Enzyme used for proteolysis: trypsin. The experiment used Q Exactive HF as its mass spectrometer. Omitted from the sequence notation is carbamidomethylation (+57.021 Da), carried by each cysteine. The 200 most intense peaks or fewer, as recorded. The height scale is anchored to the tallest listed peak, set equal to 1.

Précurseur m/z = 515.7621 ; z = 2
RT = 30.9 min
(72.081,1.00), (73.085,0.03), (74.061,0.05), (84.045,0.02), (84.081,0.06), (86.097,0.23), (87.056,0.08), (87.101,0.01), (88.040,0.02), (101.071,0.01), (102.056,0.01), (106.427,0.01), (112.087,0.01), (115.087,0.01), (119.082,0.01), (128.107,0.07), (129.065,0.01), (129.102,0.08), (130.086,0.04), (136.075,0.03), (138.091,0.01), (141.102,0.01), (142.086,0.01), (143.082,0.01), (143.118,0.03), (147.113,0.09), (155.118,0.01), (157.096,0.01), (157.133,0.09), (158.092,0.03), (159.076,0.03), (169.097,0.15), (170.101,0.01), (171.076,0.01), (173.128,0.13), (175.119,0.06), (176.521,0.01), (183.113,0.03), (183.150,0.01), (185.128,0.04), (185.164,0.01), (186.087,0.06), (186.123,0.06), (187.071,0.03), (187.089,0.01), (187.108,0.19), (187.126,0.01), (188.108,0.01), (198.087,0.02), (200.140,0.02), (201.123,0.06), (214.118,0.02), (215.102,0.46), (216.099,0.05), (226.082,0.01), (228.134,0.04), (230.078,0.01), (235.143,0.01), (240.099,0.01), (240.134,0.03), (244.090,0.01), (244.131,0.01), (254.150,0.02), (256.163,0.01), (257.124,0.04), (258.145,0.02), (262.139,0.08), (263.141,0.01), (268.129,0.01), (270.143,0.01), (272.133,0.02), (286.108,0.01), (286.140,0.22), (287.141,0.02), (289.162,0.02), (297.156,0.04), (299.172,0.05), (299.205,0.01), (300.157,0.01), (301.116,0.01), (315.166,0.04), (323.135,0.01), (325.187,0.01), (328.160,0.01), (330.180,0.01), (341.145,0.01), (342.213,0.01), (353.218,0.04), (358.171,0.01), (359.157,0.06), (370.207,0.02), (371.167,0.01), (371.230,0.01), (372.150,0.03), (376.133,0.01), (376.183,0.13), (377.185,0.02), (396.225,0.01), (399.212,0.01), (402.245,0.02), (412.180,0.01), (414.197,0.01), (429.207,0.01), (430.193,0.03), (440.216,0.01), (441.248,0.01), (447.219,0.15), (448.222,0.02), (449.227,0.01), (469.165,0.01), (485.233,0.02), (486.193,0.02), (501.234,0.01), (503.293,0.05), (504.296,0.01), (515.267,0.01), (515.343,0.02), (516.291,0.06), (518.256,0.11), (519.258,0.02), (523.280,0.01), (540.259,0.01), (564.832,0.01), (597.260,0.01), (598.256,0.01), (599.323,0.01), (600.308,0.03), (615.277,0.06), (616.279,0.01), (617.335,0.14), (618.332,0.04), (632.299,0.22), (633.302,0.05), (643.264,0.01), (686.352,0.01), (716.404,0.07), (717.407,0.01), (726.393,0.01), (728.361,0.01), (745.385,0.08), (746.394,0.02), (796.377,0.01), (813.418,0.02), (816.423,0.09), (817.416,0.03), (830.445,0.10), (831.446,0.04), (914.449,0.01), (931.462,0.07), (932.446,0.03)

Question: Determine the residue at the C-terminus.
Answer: K, that is, lysine.

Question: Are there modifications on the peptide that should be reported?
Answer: No, nothing to report.

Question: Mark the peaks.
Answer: y1+ (147.113), y2+ (262.139), y3+ (376.183), y4+ (447.219), y5+ (518.256), y6+ (632.299), y7+ (745.385), y8+ (816.423), b2+ (215.102), b3+ (286.140), y1-H2O+ (129.102), y1-NH3+ (130.086), y2-H2O+ (244.131), y3-H2O+ (358.171), y3-NH3+ (359.157), y4-H2O+ (429.207), y4-NH3+ (430.193), y5-NH3+ (501.234), y6-NH3+ (615.277), y7-NH3+ (728.361), b3-H2O+ (268.129), a2+ (187.108), a3+ (258.145), internal-AA-CO (115.087), internal-AA (143.082), internal-AL-CO (157.133), internal-NA-CO (158.092), internal-DA-CO (159.076), internal-AL (185.128), internal-NA (186.087), internal-DA (187.071), internal-LN-CO (200.140), internal-LN (228.134), internal-ND (230.078), internal-NAA (257.124), internal-ALN (299.172), internal-DAL (300.157), internal-AND (301.116), internal-ALNA (370.207), internal-NAAN (371.167), internal-AAND (372.150), internal-DALN (414.197), V immonium (72.081), K-NH3 immonium (84.081), L/I immonium (86.097), N immonium (87.056), D immonium (88.040), V immonium 13C (73.085), L/I immonium 13C (87.101), internal-NA 13C (187.089), y2+ 13C (263.141), b3+ 13C (287.141), y3+ 13C (377.185), y4+ 13C (448.222), y4+ 13C2 (449.227), y5+ 13C (519.258), y6-NH3+ 13C (616.279), y6+ 13C (633.302), y7+ 13C (746.394)

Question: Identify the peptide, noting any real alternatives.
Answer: VDALNAANDK
Assignment confidence: very high, 99%

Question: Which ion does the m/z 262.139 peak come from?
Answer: The peak at m/z 262.139 comes from y2+, that is, the last 2 residues (DK), charge 1+.

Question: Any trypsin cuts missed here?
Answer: Count: 0.

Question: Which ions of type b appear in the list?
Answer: b2 and b3.